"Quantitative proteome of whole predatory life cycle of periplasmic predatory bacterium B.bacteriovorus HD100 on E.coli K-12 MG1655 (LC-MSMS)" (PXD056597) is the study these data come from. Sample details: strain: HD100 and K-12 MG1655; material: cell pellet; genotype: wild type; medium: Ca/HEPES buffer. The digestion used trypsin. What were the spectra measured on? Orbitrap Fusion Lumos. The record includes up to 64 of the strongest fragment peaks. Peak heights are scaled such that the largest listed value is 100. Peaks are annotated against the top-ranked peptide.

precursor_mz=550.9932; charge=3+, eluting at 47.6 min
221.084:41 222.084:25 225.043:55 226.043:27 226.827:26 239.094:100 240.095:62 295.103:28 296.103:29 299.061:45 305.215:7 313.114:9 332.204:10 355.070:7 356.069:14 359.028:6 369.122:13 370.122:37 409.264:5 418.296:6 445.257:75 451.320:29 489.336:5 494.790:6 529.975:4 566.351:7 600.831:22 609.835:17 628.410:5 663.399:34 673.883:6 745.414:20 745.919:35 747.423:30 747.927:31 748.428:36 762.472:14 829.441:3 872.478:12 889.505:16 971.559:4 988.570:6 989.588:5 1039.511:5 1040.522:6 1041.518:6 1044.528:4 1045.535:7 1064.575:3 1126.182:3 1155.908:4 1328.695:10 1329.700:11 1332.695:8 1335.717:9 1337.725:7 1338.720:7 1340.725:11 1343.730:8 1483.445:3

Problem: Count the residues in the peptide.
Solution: 9 residues in total.

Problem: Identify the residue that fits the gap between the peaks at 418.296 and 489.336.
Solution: The observed gap, 71.040, agrees with the residue mass of alanine (A), 71.037.

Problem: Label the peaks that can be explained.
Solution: y1 +K[+304.2071] = 451.320; y2 +D = 566.351; y3 +P = 663.399; y3 2+ = 332.204; y4 +V = 762.472; b1 +[+304.2071]-L = 418.296; b2 +A = 489.336; b5 +RED = 889.505; b5 2+ = 445.257; b6 +V = 988.570; b6 2+ = 494.790; b8 2+ +PD = 600.831; b3-NH3 = 628.410; b5-NH3 = 872.478; tag ion = 305.215

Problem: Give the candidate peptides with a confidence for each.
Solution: [+304.2071]-LAREDVPDK[+304.2071]
Probability correct: 99%

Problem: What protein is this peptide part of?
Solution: Malate dehydrogenase (mdh, Q6MM15), residues 243 to 251.